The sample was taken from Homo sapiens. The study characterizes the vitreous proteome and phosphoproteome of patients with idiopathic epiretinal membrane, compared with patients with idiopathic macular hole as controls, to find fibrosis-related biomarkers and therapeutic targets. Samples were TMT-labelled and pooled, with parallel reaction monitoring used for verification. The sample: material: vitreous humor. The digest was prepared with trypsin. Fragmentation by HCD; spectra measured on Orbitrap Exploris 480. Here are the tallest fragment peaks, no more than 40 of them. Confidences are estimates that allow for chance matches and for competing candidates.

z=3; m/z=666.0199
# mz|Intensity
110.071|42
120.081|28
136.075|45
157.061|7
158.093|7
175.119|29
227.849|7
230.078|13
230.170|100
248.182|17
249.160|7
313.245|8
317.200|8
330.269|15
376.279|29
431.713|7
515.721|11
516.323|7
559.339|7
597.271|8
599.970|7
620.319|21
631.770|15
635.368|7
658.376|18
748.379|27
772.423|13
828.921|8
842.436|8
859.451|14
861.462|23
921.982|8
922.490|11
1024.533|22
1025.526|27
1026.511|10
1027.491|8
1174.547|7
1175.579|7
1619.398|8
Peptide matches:
1. DNAK[TMT6plex]NSLYLQMNSLR: 99%
Modifications: a TMT 6/10/11-plex tag on K4
Precursor error: -1.6 ppm
Share of listed intensity explained: 52%
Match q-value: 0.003
Peak assignments: 175.12 (y1); 620.32 (y5); 748.38 (y6); 861.46 (y7); 1024.53 (y8); 230.08 (b2); 658.38 (b4); 772.42 (b5); 859.45 (b6); 158.09 (y1-17); 842.44 (b6-17); 559.34 (internal K[TMT6plex]NS); 136.08 (Imm-Y); 230.17 (tag ion)